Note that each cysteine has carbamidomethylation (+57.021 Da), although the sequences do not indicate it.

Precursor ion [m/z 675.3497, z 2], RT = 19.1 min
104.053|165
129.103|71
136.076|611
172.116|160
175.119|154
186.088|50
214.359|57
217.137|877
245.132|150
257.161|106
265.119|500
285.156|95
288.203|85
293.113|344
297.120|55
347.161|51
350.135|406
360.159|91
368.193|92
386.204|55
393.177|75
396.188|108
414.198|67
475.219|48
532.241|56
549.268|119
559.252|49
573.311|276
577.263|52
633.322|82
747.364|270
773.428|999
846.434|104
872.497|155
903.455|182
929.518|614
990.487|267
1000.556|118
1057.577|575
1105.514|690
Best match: YEGAGVVTGNNLR
Estimated probability: 45%
Lower-ranked matches: YEGAGVVTGNNIR (45%)
Ion assignments, taking the likeliest candidate: 136.076 -> imm(Y) | 175.119 -> y1 | 186.088 -> internal GAG | 265.119 -> a2 | 285.156 -> internal GAGV | 288.203 -> y2 | 293.113 -> b2 | 350.135 -> b3 | 549.268 -> a6 | 559.252 -> b6-H2O | 573.311 -> y5 | 577.263 -> b6 | 773.428 -> y7 | 872.497 -> y8 | 929.518 -> y9 | 1000.556 -> y10 | 1057.577 -> y11

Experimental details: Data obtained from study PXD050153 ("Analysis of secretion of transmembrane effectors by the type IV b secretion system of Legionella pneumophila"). Sample from Legionella pneumophila. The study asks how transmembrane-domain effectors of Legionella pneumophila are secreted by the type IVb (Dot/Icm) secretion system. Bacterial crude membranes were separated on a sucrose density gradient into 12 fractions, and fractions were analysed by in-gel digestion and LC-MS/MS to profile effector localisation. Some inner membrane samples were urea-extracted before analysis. The peptides come from proteins digested with trypsin. Spectra from Q Exactive, fragmentation method HCD.